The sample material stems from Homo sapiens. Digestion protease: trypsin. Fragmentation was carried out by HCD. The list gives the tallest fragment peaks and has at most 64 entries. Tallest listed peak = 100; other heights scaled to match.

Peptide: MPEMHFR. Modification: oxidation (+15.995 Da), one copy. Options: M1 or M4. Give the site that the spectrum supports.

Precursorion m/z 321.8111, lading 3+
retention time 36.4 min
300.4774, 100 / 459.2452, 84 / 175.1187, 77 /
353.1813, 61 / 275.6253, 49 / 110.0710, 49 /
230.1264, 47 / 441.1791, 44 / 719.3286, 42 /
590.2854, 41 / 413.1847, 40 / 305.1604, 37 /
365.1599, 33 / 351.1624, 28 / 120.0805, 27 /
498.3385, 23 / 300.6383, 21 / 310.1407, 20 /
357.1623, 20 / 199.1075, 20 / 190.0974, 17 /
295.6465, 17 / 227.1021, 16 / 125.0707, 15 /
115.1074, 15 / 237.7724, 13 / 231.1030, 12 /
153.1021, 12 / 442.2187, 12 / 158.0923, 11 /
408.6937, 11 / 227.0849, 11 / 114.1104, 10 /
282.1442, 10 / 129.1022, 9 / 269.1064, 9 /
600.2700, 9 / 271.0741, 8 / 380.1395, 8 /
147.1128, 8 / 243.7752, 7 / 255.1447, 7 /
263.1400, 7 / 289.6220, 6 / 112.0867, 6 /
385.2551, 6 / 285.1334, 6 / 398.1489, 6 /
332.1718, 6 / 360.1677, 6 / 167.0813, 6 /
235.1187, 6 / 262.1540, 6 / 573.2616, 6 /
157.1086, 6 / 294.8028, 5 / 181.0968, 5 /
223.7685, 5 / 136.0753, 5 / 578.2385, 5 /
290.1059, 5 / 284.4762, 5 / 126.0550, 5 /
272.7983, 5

The site of modification is M1; the peptide is M(ox)PEMHFR. When tested against y4++ at 295.6465, y4 at 590.2854 and y5 at 719.3286, the placement at M1 holds and the placement at M4 does not.

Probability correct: 0.99
Labelled peaks: 110.0710 -> imm. H, 112.0867 -> imm. R-NH3, 120.0805 -> imm. F, 157.1086 -> y1-H2O, 158.0923 -> y1-NH3, 175.1187 -> y1, 181.0968 -> b2-CH4SO, 199.1075 -> int PE-CO, 227.0849 -> b2-H2O, 227.1021 -> int PE, 230.1264 -> y3++, 269.1064 -> int MH, 272.7983 -> y6+++, 285.1334 -> int HF, 295.6465 -> y4++, 300.4774 -> precursor-CH4SO+++, 305.1604 -> y2-NH3, 310.1407 -> b3-CH4SO, 351.1624 -> y5-H2O++, 360.1677 -> y5++, 380.1395 -> int EMH-H2O, 398.1489 -> int EMH, 408.6937 -> y6++, 441.1791 -> b4-CH4SO, 442.2187 -> y3-NH3, 459.2452 -> y3, 573.2616 -> y4-NH3, 578.2385 -> b5-CH4SO, 590.2854 -> y4, 719.3286 -> y5